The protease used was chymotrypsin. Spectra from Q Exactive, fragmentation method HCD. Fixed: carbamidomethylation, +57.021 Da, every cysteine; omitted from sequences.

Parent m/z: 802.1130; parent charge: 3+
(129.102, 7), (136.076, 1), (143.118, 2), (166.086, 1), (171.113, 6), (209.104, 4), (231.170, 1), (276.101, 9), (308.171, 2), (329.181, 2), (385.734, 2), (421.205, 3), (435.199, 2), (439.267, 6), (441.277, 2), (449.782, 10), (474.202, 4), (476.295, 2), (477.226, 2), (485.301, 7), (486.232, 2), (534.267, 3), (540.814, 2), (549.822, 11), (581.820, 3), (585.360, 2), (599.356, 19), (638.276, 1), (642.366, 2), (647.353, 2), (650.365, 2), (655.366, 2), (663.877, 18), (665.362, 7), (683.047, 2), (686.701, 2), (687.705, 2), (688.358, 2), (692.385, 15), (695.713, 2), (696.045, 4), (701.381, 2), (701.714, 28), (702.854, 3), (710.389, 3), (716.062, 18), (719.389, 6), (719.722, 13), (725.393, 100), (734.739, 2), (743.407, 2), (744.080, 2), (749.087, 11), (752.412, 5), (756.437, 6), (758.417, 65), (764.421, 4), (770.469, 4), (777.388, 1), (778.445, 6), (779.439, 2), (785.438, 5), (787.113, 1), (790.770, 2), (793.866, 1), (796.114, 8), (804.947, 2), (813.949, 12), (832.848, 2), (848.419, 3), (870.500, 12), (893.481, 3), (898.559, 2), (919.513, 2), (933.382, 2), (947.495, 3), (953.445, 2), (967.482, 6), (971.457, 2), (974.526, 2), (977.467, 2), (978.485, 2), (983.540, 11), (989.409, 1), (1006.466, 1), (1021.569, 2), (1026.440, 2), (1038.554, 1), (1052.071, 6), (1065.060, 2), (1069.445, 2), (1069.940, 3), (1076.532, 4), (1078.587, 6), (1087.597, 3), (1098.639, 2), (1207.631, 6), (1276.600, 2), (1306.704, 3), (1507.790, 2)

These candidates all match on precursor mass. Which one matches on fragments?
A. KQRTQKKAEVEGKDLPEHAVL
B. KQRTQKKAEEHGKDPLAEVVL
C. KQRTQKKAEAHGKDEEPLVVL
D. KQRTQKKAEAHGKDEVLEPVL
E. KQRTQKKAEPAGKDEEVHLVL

Answer: A

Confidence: 99%
Interpreted peaks:
231.170  y2
308.171  internal HAV
329.181  internal KAE
385.734  b6^2
435.199  internal PEHA
439.267  y4
449.782  b7^2
476.295  b8-H2O^2
485.301  b8^2
534.267  internal PEHAV
540.814  b9-H2O^2
549.822  b9^2
599.356  b10^2
642.366  b5
647.353  y6-H2O
655.366  b11-NH3^2
663.877  b11^2
665.362  y6
692.385  b12^2
756.437  b13^2
770.469  b6
778.445  y7
796.114  precursor-H2O^3
804.947  b14-H2O^2
813.949  b14^2
870.500  b15^2
893.481  y8
898.559  b7
974.526  b17-H2O^2
983.540  b17^2
1021.569  y9
1052.071  b18^2
1078.587  y10
1087.597  b19^2
1098.639  b9
1207.631  y11
1306.704  y12